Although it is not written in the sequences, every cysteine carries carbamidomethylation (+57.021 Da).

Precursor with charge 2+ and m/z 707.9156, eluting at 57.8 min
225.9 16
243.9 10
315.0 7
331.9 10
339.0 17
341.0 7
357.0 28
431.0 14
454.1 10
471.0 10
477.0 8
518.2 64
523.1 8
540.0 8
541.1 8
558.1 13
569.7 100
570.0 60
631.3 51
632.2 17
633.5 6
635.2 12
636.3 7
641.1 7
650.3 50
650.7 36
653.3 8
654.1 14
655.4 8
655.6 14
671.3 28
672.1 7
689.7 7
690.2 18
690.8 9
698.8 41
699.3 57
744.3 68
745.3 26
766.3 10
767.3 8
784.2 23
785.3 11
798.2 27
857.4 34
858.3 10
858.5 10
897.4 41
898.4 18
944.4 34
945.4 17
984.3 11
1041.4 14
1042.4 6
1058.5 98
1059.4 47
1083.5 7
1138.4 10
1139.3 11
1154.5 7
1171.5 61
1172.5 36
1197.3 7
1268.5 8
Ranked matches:
  DKINSILLSVNAK: very high
Formula: C62H111N17O20
Theoretical neutral mass: 1413.8191 Da
Error: -1.8 ppm
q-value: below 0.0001
Order not fixed by the main ion series: N11-A12
Fragment assignments:
225.9 16 n/a
243.9 10 b2
315.0 7 y3-NH3
331.9 10 y3
339.0 17 b3-H2O
341.0 7 n/a
357.0 28 b3
431.0 14 y4
454.1 10 b4-NH3
471.0 10 b4
477.0 8 n/a
518.2 64 y5
523.1 8 n/a
540.0 8 b5-H2O
541.1 8 n/a
558.1 13 b5
569.7 100 n/a
570.0 60 n/a
631.3 51 y6
632.2 17 y6 13C
633.5 6 n/a
635.2 12 n/a
636.3 7 n/a
641.1 7 n/a
650.3 50 y12(2+)
650.7 36 n/a
653.3 8 b6-H2O
654.1 14 b6-NH3
655.4 8 n/a
655.6 14 n/a
671.3 28 b6
672.1 7 n/a
689.7 7 n/a
690.2 18 n/a
690.8 9 n/a
698.8 41 precursor-H2O(2+)
699.3 57 n/a
744.3 68 y7
745.3 26 y7 13C
766.3 10 b7-H2O
767.3 8 n/a
784.2 23 b7
785.3 11 b7 13C
798.2 27 n/a
857.4 34 y8
858.3 10 y8 13C
858.5 10 n/a
897.4 41 b8
898.4 18 b8 13C
944.4 34 y9
945.4 17 y9 13C
984.3 11 b9
1041.4 14 y10-NH3
1042.4 6 y10-NH3 13C
1058.5 98 y10
1059.4 47 y10 13C
1083.5 7 b10
1138.4 10 n/a
1139.3 11 n/a
1154.5 7 y11-NH3
1171.5 61 y11
1172.5 36 y11 13C
1197.3 7 n/a
1268.5 8 b12

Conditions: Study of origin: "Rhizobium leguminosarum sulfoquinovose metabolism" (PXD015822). The sample under study is from Rhizobium cf. leguminosarum. Protease used: trypsin. Fragmentation by CID; spectra measured on LTQ Orbitrap Elite. MS2 resolution: low (0.5 m/z tolerance).